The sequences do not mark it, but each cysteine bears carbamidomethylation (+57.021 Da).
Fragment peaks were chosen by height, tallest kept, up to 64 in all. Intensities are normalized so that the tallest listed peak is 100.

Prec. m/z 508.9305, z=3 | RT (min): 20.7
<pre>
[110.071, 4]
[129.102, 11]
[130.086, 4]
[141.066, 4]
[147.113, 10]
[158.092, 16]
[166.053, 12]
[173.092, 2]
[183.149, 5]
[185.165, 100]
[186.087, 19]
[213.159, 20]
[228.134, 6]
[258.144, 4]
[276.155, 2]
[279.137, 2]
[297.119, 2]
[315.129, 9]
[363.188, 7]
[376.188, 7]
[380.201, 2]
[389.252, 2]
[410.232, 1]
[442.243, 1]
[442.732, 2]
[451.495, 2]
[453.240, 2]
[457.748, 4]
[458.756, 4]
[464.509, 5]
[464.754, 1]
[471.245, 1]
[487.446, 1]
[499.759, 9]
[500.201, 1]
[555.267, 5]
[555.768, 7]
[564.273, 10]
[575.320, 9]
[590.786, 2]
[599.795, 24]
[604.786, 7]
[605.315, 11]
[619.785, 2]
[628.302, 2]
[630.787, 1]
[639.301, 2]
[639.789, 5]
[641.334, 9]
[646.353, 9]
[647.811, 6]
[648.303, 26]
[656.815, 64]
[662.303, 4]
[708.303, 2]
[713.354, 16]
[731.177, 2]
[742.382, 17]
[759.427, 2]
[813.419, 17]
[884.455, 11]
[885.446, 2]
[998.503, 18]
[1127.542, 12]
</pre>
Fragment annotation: 147.11 (y(1) +K); 276.16 (y(2) +E); 363.19 (y(3) +S); 742.38 (y(5) +HK(gg)); 813.42 (y(6) +A); 884.46 (y(7) +A); 442.73 (y(7)(2+)); 998.50 (y(8) +N); 499.76 (y(8)(2+)); 1127.54 (y(9) +E); 564.27 (y(9)(2+)); 599.80 (y(10)(2+) +A); 656.82 (y(11)(2+) +N); 713.35 (y(12)(2+) +I); 213.16 (b(2) +VI); 129.10 (y(1)-18); 130.09 (y(1)-17); 258.14 (y(2)-18); 173.09 (y(3)-18(2+)); 555.27 (y(9)-18(2+)); 555.77 (y(9)-17(2+)); 590.79 (y(10)-18(2+)); 647.81 (y(11)-18(2+)); 648.30 (y(11)-17(2+)); 185.17 (a(2)); 158.09 (internal-NA-28); 186.09 (internal-NA); 228.13 (internal-IN); 297.12 (internal-NAE-18); 315.13 (internal-NAE); 380.20 (internal-HK(gg)); 110.07 (H immonium)
Ranking:
1. VINAENAAHK(gg)SEK - 99%
Mods: a diglycine remnant of ubiquitin on K10
Elemental formula: C63H105N21O23
Bond coverage: 11 of 12
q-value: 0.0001
Measured neutral mass: 1523.770 Da

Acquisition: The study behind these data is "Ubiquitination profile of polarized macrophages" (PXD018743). Sample organism: Mus musculus. Sample conditions: material: macrophages; treatment: vehicle (PBS); extract: K-ε-GG ubiquitin remnant peptide enrichment. Proteolysis: trypsin. Instrument and fragmentation method: Q Exactive, HCD.